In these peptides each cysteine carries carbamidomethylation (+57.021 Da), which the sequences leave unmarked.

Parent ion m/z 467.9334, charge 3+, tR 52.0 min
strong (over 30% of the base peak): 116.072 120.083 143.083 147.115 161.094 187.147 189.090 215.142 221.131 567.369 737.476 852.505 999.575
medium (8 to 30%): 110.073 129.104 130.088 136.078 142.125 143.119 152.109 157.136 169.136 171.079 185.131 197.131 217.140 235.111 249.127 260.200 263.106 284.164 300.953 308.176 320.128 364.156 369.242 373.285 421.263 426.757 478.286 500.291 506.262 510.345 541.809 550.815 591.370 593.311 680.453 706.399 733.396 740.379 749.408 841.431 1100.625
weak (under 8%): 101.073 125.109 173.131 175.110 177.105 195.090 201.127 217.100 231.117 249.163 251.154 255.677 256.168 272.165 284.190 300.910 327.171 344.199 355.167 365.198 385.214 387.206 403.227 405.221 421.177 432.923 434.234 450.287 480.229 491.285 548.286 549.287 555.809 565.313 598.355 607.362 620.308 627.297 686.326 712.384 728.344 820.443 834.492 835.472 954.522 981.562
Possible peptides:
1. STLTFN(+0.98)GIGHIIK	high, 99%
Precursor error: +8.6 ppm
Intensity explained: 70%
Bond coverage: 11 of 12
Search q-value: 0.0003
Precursor neutral mass: 1400.778 Da
Ion assignments: 221.13 TF-CO internal, 161.09 a2+, 852.51 y8+, 187.15 y3++, 567.37 y5+, 189.09 b2+, 120.08 Imm-F, 737.48 y7+, 215.14 TL internal, 147.12 y1+, 999.58 y9+, 550.82 y10++, 500.29 y9++, 130.09 y1-NH3+, 260.20 y2+, 171.08 b2-H2O+, 284.16 b3-H2O+, 308.18 IGH internal, 129.10 y1-H2O+, 249.13 TF internal, 197.13 TL-H2O internal, 263.11 FN(+0.98) internal, 1100.63 y10+, 364.16 TFN(+0.98) internal, 510.35 y4+, 110.07 Imm-H, 680.45 y6+, 421.26 IGHI internal, 373.29 y3+, 235.11 FN(+0.98)-CO internal, 426.76 y8++, 541.81 y10-H2O++, 369.24 y7++, 320.13 FN(+0.98)G internal, 195.09 GH internal, 607.36 y11++, 421.18 TFN(+0.98)G internal, 598.36 y11-H2O++, 385.21 b4-H2O+, 231.12 TF-H2O internal, 835.47 y8-NH3+, 251.15 HI internal, 365.20 GIGH internal, 403.23 b4+, 255.68 y4++, 284.19 y5++

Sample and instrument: Experimental condition: material: bacterial cells; medium: meat simulation medium; time: exponential growth phase. Protease used: trypsin. The mass spectrometer used was Q Exactive HF-X, with HCD as the fragmentation method.